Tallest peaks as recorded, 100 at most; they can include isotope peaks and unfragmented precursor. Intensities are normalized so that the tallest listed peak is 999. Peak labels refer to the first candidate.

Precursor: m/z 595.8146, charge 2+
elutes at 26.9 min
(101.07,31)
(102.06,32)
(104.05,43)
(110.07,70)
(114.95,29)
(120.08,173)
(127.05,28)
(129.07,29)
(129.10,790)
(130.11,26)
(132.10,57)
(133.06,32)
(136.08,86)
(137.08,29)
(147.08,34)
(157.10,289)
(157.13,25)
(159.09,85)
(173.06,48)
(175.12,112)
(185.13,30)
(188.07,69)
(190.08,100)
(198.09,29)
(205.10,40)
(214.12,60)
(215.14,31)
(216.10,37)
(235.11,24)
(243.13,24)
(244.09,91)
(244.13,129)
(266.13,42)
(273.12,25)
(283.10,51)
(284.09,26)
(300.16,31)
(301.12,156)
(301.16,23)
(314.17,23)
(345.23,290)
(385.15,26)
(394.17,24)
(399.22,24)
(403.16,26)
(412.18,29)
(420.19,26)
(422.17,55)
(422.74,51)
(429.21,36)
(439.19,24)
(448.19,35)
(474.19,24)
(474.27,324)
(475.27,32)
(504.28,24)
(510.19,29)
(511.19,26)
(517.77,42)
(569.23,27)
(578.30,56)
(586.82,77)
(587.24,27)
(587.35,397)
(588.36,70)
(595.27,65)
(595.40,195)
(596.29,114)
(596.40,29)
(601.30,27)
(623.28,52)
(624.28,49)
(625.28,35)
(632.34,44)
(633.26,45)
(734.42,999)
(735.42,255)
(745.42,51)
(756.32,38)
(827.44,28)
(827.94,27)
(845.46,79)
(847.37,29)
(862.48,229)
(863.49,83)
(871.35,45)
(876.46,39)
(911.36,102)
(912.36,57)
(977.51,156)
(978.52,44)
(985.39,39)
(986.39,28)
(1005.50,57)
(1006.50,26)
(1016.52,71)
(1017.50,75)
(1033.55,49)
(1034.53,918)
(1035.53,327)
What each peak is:
m/z 175.12: y1 +R
m/z 345.23: y3 +GI
m/z 474.27: y4 +E
m/z 587.35: y5 +L
m/z 734.42: y6 +F
m/z 862.48: y7 +Q
m/z 977.51: y8 +N(deam)
m/z 1034.53: y9 +G
m/z 517.77: y9^2
m/z 157.10: b2 +GV
m/z 214.12: b3 +G
m/z 845.46: y7-NH3
m/z 422.74: y7-H2O^2
m/z 1017.50: y9-NH3
m/z 439.19: b5-H2O
m/z 129.10: a2
m/z 173.06: internal GN(deam)
m/z 215.14: internal LE-CO
m/z 216.10: internal N(deam)Q-CO
m/z 243.13: internal LE
m/z 244.09: internal N(deam)Q
m/z 300.16: internal LEG
m/z 301.12: internal GN(deam)Q
m/z 448.19: internal GN(deam)QF
m/z 101.07: immonium Q
m/z 102.06: immonium E
m/z 120.08: immonium F
m/z 130.11: a2 13C
m/z 475.27: y4 13C
m/z 735.42: y6 13C
m/z 863.49: y7 13C
m/z 978.52: y8 13C
m/z 1035.53: y9 13C
Leading candidate: GVGN(deam)QFLEGIR
Match probability: 0.99
Modified residues: deamidation on N4
Elemental formula: C52H83N15O17
Calculated mass: 1189.6091 Da
Cleavages seen: 8 of 10
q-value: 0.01

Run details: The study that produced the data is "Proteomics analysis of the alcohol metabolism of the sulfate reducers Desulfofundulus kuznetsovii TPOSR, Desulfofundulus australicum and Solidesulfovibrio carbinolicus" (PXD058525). Sample conditions: organism: Desulfofundulus kuznetsovii; strain: TPOSR; material: cells; genotype: wild type; treatment: electron donor: lactate (control); dose: 20 mM; time: mid-exponential phase; setting: 55 °C. The proteins were cleaved with trypsin. Mass spectrometer: Orbitrap Exploris 480. Fragmentation method: HCD.